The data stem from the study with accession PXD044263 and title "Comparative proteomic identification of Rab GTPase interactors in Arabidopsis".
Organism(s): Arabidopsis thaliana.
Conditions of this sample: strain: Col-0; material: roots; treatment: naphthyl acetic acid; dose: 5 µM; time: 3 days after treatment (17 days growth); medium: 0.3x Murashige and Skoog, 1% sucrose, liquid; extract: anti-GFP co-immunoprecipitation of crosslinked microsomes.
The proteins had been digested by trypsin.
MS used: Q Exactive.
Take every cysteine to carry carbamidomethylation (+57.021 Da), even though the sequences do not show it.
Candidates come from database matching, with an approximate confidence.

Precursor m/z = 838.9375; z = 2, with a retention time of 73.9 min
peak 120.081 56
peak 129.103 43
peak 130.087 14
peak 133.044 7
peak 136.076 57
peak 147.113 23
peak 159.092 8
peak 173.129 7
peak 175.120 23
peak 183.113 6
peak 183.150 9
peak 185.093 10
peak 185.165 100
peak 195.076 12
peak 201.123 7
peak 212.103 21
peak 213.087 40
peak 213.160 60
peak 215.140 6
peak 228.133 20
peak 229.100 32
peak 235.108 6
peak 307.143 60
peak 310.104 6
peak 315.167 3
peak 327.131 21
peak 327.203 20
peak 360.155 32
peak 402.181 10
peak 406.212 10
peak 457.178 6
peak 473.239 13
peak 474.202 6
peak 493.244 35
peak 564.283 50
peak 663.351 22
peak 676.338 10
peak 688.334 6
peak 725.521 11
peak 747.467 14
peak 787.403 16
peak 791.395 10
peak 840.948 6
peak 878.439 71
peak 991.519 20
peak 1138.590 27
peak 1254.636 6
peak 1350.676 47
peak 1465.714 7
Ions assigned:
y1 +K 147.11
y2 +C 307.14
y3 +V 406.21
y4 +S 493.24
y5 +A 564.28
y6 +V 663.35
y8 +SQ 878.44
y9 +L 991.52
y10 +F 1138.59
y12 +PD 1350.68
b2 +VI 213.16
b3 +N 327.20
y1-H2O 129.10
y1-NH3 130.09
b12-NH3 1254.64
a2 185.17
internal LS-CO 173.13
internal LS-H2O 183.11
internal PD-CO 185.09
internal LS 201.12
internal NP 212.10
internal PD 213.09
internal IN 228.13
internal SQV 315.17
internal NPD 327.13
internal PDF 360.16
internal PDFL 473.24
internal NPDF 474.20
internal PDFLSQ 688.33
imm(F) 120.08
imm(C(cam)) 133.04
Peptide call: VINPDFLSQVASVCK
Probability: 99%
Other contenders: n/a
Calculated mass: 1675.8603 Da; Precursor mass error: +0.1 ppm; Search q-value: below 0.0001; Measured neutral mass: 1675.860 Da; Residues the ladder does not order: V1-I2, P4-D5, S8-Q9